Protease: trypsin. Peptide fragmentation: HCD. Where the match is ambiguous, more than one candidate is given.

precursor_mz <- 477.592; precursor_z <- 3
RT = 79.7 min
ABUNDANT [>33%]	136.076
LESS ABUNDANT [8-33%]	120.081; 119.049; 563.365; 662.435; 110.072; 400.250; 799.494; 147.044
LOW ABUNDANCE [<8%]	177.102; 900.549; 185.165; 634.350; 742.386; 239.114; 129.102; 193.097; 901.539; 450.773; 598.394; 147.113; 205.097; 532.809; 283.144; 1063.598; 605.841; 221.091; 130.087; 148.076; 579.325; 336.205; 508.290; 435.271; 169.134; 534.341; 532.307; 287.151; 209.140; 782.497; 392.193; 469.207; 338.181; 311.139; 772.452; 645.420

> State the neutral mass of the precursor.
First m/z − 1.00728, then × 3: 1429.754 Da.

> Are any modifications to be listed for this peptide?
Negative.

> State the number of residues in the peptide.
Peptide length = 11 residues.

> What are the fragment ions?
{"y1": 147.113, "y4": 563.365, "y5": 662.435, "y6": 799.494, "y6(2+)": 400.250, "y7": 900.549, "y7(2+)": 450.773, "y8": 1063.598, "y8(2+)": 532.307, "y9(2+)": 605.841, "y10(2+)": 634.350, "b2": 221.091, "y1-H2O": 129.102, "y1-NH3": 130.087, "a2": 193.097, "internal GF-CO": 177.102, "internal GF": 205.097, "internal TH": 239.114, "internal FY-CO": 283.144, "internal FY": 311.139, "internal THV": 338.181, "internal GFYT": 469.207, "imm H": 110.072, "imm F": 120.081, "imm Y": 136.076}

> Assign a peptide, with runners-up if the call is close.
{"YGFYTHVFRLK": "almost certain"}